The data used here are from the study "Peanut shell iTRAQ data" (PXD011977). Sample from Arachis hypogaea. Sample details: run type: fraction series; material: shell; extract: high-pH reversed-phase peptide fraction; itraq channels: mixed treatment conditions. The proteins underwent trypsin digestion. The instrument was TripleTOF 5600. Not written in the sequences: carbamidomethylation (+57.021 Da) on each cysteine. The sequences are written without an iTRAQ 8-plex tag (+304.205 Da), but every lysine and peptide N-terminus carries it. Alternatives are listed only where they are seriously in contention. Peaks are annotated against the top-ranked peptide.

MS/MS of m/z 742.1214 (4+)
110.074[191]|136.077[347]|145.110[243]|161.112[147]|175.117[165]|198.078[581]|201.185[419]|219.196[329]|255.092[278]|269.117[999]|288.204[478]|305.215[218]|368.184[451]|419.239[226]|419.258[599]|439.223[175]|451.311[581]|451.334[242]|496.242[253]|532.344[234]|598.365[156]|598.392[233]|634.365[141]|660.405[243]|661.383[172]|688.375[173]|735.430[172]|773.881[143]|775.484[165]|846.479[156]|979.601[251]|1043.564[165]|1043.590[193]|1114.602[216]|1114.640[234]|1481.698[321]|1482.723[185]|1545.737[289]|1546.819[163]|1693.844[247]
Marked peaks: y1 at 451.311, y2 at 598.392, b8++ at 773.881, b9 at 1693.844, imm H at 110.074, imm Y at 136.077, intact tag at 305.215
Top hit: GDKETYEDFFMGMAHFK, probability 90%
Modified residues: only the fixed ones | Molecular formula: C114[13C]21H201N30[15N]3O37S2 | Calculated monoisotopic mass: 2964.4918 Da | Mass error: -11.9 ppm | Cleavages seen: 4 of 16 | Neutral mass: 2964.456 Da | Order not fixed by the main ion series: G1-D8, F10-H15